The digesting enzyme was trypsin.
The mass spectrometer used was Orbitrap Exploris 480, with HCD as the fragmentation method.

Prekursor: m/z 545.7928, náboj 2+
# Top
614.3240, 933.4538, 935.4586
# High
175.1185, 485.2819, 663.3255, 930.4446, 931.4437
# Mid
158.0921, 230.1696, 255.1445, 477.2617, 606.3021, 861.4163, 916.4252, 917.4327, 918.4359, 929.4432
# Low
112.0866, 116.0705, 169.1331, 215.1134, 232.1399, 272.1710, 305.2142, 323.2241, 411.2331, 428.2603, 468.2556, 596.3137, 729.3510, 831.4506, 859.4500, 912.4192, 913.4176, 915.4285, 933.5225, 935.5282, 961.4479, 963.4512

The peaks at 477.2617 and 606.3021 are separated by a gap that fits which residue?
The gap comes to 129.0404. The residue that fits is glutamine (Q) with deamidation, residue mass 129.0426.

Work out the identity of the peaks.
614.32 y6 | 485.28 y5 | 663.33 b4 | 175.12 y1 | 477.26 b2 | 158.09 y1-NH3 | 606.30 b3 | 112.09 imm(R-NH3) | 831.45 a6 | 215.11 y2-NH3 | 859.45 b6 | 232.14 y2 | 411.23 y4-NH3 | 468.26 y5-NH3 | 305.21 cleaved tag | 428.26 y4 | 729.35 y7

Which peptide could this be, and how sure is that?
(tmtpro)-GDQ(deam)GPVGR, 99%